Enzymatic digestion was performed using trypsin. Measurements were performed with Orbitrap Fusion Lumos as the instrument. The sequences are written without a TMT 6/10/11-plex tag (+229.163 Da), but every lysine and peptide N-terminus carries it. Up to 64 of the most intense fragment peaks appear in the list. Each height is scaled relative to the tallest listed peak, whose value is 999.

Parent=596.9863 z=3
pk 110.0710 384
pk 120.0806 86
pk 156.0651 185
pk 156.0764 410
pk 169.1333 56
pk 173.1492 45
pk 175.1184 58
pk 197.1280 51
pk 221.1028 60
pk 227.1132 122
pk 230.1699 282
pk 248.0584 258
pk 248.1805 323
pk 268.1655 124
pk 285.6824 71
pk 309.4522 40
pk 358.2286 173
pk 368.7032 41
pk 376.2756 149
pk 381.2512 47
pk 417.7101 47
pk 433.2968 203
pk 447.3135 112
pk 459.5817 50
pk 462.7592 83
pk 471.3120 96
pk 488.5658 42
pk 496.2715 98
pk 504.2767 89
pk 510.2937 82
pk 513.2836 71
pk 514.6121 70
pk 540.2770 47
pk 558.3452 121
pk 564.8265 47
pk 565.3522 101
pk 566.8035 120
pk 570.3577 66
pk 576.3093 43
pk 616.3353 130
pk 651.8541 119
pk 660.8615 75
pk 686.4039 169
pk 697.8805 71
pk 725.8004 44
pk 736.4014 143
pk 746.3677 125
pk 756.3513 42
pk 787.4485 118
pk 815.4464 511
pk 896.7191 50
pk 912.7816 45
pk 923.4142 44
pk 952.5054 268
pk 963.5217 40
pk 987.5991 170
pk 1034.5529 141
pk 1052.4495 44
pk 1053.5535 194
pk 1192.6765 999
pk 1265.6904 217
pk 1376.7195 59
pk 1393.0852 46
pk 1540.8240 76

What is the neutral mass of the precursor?
Evaluating 3 × (m/z − 1.00728) gives 1787.937 Da.

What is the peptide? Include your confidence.
#1 QISQEHTPVALEAH (prob. 99%)

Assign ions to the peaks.
immonium H 110.0710
y1 156.0764
y2 227.1132
intact tag 230.1699
int. PVA 268.1655
b1 358.2286
y7++ 368.7032
int. PVAL 381.2512
b2 471.3120
int. PVALE 510.2937
y5 540.2770
b3 558.3452
b8-H2O++ 566.8035
b9-H2O++ 616.3353
b10-H2O++ 651.8541
b10++ 660.8615
b4 686.4039
y7 736.4014
a5 787.4485
b5 815.4464
b6 952.5054
b7 1053.5535

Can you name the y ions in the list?
y1, y2, y5 and y7.